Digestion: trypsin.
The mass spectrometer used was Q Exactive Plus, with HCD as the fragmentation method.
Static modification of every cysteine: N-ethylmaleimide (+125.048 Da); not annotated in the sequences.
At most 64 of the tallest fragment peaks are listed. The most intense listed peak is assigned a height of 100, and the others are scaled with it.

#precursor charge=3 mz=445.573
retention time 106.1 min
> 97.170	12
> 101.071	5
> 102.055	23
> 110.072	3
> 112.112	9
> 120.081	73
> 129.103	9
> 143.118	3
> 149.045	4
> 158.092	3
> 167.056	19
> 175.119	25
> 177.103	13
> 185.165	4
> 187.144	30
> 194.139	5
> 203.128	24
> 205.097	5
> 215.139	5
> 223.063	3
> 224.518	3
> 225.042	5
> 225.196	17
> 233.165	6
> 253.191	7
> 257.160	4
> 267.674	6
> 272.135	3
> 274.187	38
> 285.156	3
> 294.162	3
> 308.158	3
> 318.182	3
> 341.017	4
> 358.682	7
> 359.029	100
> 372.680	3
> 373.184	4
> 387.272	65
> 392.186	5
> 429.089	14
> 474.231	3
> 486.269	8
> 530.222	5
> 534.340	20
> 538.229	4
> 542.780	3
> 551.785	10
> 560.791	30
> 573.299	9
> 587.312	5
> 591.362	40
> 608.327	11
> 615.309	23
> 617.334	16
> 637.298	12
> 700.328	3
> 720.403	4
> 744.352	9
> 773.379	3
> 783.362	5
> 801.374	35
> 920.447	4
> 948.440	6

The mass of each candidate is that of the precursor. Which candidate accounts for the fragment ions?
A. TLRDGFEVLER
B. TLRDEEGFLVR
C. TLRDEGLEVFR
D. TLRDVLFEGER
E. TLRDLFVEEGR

Answer: B

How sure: 99%
Ion assignments: 102.055 is immonium E, 120.081 is immonium F, 158.092 is y1-NH3, 175.119 is y1, 177.103 is int. GF-CO, 187.144 is a2, 194.139 is y3^2+, 205.097 is int. GF, 215.139 is b2, 257.160 is y2-NH3, 267.674 is y4^2+, 272.135 is int. RD, 274.187 is y2, 308.158 is b5^2+, 318.182 is int. GFL, 372.680 is b6^2+, 387.272 is y3, 392.186 is b7-H2O^2+, 474.231 is y8-NH3^2+, 486.269 is b4, 530.222 is int. RDEE, 534.340 is y4, 551.785 is y9-H2O^2+, 560.791 is y9^2+, 587.312 is a5, 591.362 is y5, 608.327 is y10-H2O^2+, 615.309 is b5, 617.334 is y10^2+, 720.403 is y6, 744.352 is b6, 773.379 is a7, 783.362 is b7-H2O, 801.374 is b7, 920.447 is a8, 948.440 is b8